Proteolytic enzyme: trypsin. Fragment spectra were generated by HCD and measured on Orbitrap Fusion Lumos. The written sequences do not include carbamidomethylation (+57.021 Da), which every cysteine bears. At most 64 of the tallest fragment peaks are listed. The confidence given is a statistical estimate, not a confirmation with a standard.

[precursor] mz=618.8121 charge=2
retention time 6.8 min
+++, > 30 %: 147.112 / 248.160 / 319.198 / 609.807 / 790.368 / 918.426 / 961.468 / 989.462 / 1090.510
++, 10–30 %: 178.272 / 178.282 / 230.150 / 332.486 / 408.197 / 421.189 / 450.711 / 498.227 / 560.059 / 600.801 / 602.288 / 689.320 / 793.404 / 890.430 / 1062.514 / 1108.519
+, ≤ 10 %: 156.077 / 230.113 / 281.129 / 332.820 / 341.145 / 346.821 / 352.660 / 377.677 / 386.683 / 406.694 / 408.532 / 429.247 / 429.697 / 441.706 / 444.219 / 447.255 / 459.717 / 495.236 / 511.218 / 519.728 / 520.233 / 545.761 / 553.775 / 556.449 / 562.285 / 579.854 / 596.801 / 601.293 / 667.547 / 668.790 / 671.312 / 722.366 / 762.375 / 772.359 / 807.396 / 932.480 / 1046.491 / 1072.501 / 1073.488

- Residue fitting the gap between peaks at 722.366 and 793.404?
  Observed 71.038, residue mass 71.037, matched to alanine (A).

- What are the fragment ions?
  147.11 → y1
248.16 → y2
319.20 → y3
447.26 → y4
722.37 → y7
793.40 → y8
562.29 → y11++
444.22 → b4
602.29 → b6
689.32 → b7
790.37 → b8
918.43 → b9
459.72 → b9++
989.46 → b10
495.24 → b10++
1090.51 → b11
545.76 → b11++
230.15 → y2-H2O
429.25 → y4-H2O
932.48 → y9-NH3
553.78 → y11-NH3++
498.23 → b5-NH3
671.31 → b7-H2O
772.36 → b8-H2O
386.68 → b8-H2O++
450.71 → b9-H2O++
1072.50 → b11-H2O
1073.49 → b11-NH3
762.38 → a8
890.43 → a9
961.47 → a10
1062.51 → a11
609.81 → prec-H2O++
230.11 → int. TQ

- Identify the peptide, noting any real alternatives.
  (+42.01)-ASSRASSTQATK
How sure: 0.99

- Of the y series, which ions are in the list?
  y1, y2, y3, y4, y7, y8 and y11.

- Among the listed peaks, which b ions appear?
  b4, b6, b7, b8, b9, b10 and b11.